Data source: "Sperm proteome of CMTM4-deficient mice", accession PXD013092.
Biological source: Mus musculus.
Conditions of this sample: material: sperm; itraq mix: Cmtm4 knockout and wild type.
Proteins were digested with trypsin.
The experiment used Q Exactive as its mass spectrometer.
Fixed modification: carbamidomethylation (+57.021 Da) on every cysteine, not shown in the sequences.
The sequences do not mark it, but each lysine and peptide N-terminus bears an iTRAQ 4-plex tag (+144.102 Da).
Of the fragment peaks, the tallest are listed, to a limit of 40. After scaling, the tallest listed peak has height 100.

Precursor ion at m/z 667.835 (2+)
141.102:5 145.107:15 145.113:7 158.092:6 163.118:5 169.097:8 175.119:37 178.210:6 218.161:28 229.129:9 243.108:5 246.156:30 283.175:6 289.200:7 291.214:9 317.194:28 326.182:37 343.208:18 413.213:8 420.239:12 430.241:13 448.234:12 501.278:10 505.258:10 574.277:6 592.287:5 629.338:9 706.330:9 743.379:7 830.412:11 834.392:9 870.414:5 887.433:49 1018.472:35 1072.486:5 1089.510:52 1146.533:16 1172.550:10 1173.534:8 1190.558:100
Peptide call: TAMGSNQASPAR, 0.99
Modified residues: only the fixed ones | Formula: C50[13C]3H91N18[15N]O19S | Calculated mass: 1333.6530 Da | Matched intensity: 73% | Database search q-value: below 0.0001 | Source protein: Protein Niban 1 (Niban1, Q3UW53) | Precursor neutral mass: 1333.655 Da | Order not fixed by the main ion series: none
Identified fragments:
m/z 141.102: PA-CO internal
m/z 158.092: y(1)-NH3
m/z 169.097: PA internal
m/z 175.119: y(1)
m/z 218.161: a(1)
m/z 229.129: y(2)-NH3
m/z 243.108: NQ internal
m/z 246.156: b(1)
m/z 289.200: a(2)
m/z 317.194: b(2)
m/z 326.182: y(3)-NH3
m/z 343.208: y(3)
m/z 413.213: y(4)-NH3
m/z 420.239: a(3)
m/z 430.241: y(4)
m/z 448.234: b(3)
m/z 501.278: y(5)
m/z 505.258: b(4)
m/z 574.277: b(5)-H2O
m/z 592.287: b(5)
m/z 629.338: y(6)
m/z 706.330: b(6)
m/z 743.379: y(7)
m/z 830.412: y(8)
m/z 834.392: b(7)
m/z 870.414: y(9)-NH3
m/z 887.433: y(9)
m/z 1018.472: y(10)
m/z 1072.486: b(10)-NH3
m/z 1089.510: b(10)